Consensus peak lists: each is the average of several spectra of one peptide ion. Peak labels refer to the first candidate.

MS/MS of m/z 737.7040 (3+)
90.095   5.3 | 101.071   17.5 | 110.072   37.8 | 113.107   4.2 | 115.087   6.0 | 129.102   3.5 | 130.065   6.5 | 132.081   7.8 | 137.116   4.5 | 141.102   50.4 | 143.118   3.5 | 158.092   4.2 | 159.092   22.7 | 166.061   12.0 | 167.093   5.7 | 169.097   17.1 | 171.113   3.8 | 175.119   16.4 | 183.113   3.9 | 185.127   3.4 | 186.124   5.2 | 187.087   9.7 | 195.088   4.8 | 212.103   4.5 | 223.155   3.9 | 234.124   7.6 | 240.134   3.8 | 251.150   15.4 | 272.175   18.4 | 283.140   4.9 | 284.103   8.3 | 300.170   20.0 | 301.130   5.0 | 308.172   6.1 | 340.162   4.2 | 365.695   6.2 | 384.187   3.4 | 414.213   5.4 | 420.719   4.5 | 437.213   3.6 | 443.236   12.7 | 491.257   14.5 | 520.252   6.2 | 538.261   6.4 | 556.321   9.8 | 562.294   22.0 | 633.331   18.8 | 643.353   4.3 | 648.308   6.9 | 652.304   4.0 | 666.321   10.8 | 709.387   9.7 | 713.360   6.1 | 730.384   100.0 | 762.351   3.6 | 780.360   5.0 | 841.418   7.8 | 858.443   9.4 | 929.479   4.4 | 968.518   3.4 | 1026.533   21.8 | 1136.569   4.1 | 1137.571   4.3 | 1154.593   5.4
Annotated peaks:
175.119 → y1 +R
491.257 → y5
562.294 → y6 +A
633.331 → y7 +A
730.384 → y8 +P
365.695 → y8^2
858.443 → y9 +Q
929.479 → y10 +A
1026.533 → y11 +P
1154.593 → y12 +Q
300.170 → b2 +LW
414.213 → b3 +N
158.092 → y1-NH3
713.360 → y8-NH3
841.418 → y9-NH3
420.719 → y9-H2O^2
1137.571 → y12-NH3
272.175 → a2
141.102 → internal-PA-CO
169.097 → internal-PA
212.103 → internal-NP
240.134 → internal-PAA
283.140 → internal-PQG
301.130 → internal-WN
340.162 → internal-NPQ
101.071 → imm Q
159.092 → imm W
Potential peptides:
1. LWNPQGM[+15.9949]A[+42.0470]TQPAQPAAGTSAR [99%]
Modified residues: oxidation on M7 and trimethylation on A8 | Chemical formula: C95H151N29O30S | Calculated monoisotopic mass: 2210.0902 Da | Intensity explained: 61% | Bonds covered: 11 of 20 | Species: Escherichia coli | Stretches of unproven order: L1-W2, P4-T9, G17-A20

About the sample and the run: In terms of species, the sample is from Escherichia coli. For these spectra the fragmentation method was HCD.